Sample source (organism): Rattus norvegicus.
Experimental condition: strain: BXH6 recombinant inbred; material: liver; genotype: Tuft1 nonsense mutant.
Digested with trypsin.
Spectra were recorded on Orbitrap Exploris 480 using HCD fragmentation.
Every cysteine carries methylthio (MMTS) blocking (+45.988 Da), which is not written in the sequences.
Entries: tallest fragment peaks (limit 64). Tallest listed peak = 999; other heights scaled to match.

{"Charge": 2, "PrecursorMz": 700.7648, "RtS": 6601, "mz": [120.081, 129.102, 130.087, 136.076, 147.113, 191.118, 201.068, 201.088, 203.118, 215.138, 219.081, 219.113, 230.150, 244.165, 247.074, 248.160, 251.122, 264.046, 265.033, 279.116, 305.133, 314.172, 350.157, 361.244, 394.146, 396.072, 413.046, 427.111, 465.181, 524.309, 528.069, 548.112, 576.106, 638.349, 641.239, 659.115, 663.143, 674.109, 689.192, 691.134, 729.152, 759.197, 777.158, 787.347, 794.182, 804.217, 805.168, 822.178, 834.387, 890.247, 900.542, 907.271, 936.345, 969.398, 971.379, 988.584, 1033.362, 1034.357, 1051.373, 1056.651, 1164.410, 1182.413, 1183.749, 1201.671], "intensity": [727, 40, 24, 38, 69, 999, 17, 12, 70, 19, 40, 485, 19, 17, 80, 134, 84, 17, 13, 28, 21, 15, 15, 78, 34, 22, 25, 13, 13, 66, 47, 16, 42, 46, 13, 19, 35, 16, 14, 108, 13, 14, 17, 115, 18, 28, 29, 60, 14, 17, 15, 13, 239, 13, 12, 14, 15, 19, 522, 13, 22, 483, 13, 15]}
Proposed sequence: AFMDCCNYITK (prob. 99%)
Modifications: only the fixed ones
Molecular formula: C58H89N13O17S5
Monoisotopic mass: 1399.5103 Da
Precursor mass error: +3.4 ppm
Explained intensity: 87%
Bonds covered: 9 of 10
Taxon: Rattus norvegicus
Order taken from the database: A1-F2
Peak labels:
m/z 120.081: immonium F
m/z 129.102: y1-H2O
m/z 130.087: y1-NH3
m/z 136.076: immonium Y
m/z 147.113: y1
m/z 191.118: a2
m/z 215.138: IT internal
m/z 219.081: MD-CO internal
m/z 219.113: b2
m/z 230.150: y2-H2O
m/z 247.074: MD internal
m/z 248.160: y2
m/z 251.122: FM-CO internal
m/z 264.046: CN internal
m/z 265.033: DC internal
m/z 279.116: FM internal
m/z 350.157: b3
m/z 361.244: y3
m/z 394.146: FMD internal
m/z 396.072: MDC internal
m/z 413.046: CCN internal
m/z 427.111: CNY internal
m/z 465.181: b4
m/z 524.309: y4
m/z 528.069: DCCN internal
m/z 576.106: CCNY internal
m/z 638.349: y5
m/z 787.347: y6
m/z 936.345: y7
m/z 1033.362: y8-H2O
m/z 1034.357: y8-H2O M+1
m/z 1051.373: y8
m/z 1164.410: y9-H2O
m/z 1182.413: y9